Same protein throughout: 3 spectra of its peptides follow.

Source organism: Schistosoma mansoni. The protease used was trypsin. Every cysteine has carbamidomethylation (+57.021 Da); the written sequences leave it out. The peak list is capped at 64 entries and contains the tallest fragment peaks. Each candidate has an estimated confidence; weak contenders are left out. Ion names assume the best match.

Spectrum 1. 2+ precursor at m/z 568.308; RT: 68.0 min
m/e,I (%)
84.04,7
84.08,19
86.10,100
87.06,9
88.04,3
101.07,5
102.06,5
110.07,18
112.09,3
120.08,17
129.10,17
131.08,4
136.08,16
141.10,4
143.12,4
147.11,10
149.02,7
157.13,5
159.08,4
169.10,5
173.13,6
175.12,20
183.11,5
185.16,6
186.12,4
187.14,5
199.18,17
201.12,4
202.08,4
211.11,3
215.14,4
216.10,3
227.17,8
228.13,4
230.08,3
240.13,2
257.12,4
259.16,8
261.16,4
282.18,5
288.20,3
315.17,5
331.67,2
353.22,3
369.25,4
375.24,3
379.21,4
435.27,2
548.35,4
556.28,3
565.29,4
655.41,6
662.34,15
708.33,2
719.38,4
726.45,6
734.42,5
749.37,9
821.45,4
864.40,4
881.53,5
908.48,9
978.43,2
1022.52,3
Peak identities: imm. E-H2O at 84.04, imm. L/I at 86.10, imm. N at 87.06, imm. E at 102.06, imm. R-NH3 at 112.09, imm. F at 120.08, y1 at 175.12, b2-NH3 at 211.11, b2 at 228.13, y2 at 288.20, b3 at 315.17, y3 at 435.27, y4 at 548.35, y6 at 734.42, y7 at 821.45, y8 at 908.48, y9 at 1022.52
Ranking:
#1 INSSGEIFIR (99%)
Another precursor seems to contribute: ASNDSPWGFR (2+), giving b2 at 159.08, y3 at 379.21, y4 at 565.29, y5 at 662.34, y6 at 749.37, y7 at 864.40, y8 at 978.43

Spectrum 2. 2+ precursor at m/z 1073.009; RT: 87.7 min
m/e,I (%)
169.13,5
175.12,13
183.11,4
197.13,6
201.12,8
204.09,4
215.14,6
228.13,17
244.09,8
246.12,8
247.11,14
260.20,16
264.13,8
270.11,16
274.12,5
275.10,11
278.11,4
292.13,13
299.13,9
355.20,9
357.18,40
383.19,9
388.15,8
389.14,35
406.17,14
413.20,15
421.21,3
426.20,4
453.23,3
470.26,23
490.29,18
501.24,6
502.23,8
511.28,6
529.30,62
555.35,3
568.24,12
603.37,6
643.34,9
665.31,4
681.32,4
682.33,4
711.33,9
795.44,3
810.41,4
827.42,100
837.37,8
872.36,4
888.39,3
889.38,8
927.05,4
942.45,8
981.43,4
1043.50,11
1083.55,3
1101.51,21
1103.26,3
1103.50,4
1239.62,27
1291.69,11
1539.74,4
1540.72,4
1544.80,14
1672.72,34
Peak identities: internal PV-CO at 169.13, internal LS-H2O at 183.11, internal PV at 197.13, internal LS at 201.12, internal NL at 228.13, internal NE at 244.09, y2 at 260.20, a2 at 264.13, internal PGD at 270.11, b2-H2O at 274.12, b2-NH3 at 275.10, internal YN at 278.11, b2 at 292.13, internal PSN at 299.13, internal PGDI at 383.19, b3-NH3 at 389.14, b3 at 406.17, internal PVTD at 413.20, b4-H2O at 501.24, b4-NH3 at 502.23, y5-H2O at 511.28, y5 at 529.30, internal PSNPGD at 568.24, y6 at 643.34, y8 at 827.42, b8-H2O at 888.39, y9 at 942.45, y10 at 1043.50, y12 at 1239.62
Ranking:
#1 QYNLSGNEPVTDPSNPGDIK (99%)

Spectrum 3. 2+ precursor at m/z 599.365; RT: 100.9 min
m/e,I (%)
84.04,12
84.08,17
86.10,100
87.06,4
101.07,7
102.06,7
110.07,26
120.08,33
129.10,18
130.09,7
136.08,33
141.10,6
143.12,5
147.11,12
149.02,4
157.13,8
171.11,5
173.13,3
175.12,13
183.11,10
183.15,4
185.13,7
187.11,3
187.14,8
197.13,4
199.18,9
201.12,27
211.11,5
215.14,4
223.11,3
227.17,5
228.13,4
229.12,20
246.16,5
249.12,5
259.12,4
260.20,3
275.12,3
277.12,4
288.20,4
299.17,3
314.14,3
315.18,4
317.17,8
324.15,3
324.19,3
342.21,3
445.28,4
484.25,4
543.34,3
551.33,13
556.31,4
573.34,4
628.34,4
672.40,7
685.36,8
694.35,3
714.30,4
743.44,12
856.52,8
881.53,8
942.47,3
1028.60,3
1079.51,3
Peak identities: imm. E-H2O at 84.04, imm. K-NH3 at 84.08, imm. L/I at 86.10, imm. N at 87.06, imm. Q at 101.07, a1 at 102.06, y1-H2O at 129.10, y1-NH3 at 130.09, y1 at 147.11, a2 at 201.12, b2-H2O at 211.11, b2 at 229.12, y2 at 260.20, internal AVQ at 299.17, internal QNA at 314.14, b3-H2O at 324.19, y4 at 445.28, y5-NH3 at 556.31, y5 at 573.34, y6 at 672.40, y7 at 743.44, y8 at 856.52
Ranking:
#1 EVILAVQNALK (99%)

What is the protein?
Putative bcl2-associated athanogene (A0A3Q0KBW1).

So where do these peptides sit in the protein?
QYNLSGNEPVTDPSNPGDIK (65-84), INSSGEIFIR (236-245), EVILAVQNALK (250-260).

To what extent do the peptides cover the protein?
Of the 308 residues in the protein, the peptides cover 41, or 13%.